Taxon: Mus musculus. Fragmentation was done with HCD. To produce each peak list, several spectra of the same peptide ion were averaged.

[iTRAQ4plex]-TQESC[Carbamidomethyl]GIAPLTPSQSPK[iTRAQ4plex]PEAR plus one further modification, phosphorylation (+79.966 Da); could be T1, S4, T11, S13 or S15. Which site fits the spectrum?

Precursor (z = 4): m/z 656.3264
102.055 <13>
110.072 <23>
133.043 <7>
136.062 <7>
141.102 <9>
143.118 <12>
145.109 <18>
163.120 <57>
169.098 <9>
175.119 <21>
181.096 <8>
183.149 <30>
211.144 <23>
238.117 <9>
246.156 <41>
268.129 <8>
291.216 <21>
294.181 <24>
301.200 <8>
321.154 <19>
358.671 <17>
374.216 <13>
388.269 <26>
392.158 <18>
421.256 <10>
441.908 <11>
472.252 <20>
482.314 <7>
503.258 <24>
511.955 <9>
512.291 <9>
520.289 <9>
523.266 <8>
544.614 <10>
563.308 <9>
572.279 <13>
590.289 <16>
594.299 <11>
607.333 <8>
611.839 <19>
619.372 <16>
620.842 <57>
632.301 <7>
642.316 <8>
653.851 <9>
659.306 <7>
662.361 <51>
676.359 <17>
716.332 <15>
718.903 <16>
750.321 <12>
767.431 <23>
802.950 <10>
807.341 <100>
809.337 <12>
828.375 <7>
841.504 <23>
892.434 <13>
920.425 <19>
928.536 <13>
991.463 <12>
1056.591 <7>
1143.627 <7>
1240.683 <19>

The assignment to T11 agrees with y10++ at 620.842, y9 at 1143.627 and y10 at 1240.683, while the assignment to S13 does not. Ion(s) y10++ at 620.842, y7 at 928.536 and y10 at 1240.683: match for T11, no match for S15. Agreement with b4 at 590.289, b6 at 807.341 and b7 at 920.425 is found for T11 but not for S4. Site = T11; peptide = [iTRAQ4plex]-TQESC[Carbamidomethyl]GIAPLT[Phospho]PSQSPK[iTRAQ4plex]PEAR.

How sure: 98%
Explained peaks: [(102.055, "E immonium"), (133.043, "C(cam) immonium"), (141.102, "internal-AP-CO"), (145.109, "tag ion"), (169.098, "internal-AP"), (175.119, "y1"), (183.149, "internal-PL-CO"), (211.144, "internal-PL"), (246.156, "b1"), (374.216, "b2"), (392.158, "internal-PLT[Phospho]"), (421.256, "y6++"), (472.252, "y4"), (503.258, "b3"), (520.289, "y8-NH3++"), (544.614, "y13+++"), (563.308, "y9-H2O++"), (572.279, "b4-H2O"), (590.289, "b4"), (611.839, "y10-H2O++"), (620.842, "y10++"), (662.361, "y11-H3PO4++"), (718.903, "y12-H3PO4++"), (750.321, "b5"), (767.431, "y13-H3PO4++"), (802.950, "y14-H3PO4++"), (807.341, "b6"), (841.504, "y6"), (892.434, "a7"), (920.425, "b7"), (928.536, "y7"), (991.463, "b8"), (1056.591, "y8"), (1143.627, "y9"), (1240.683, "y10")]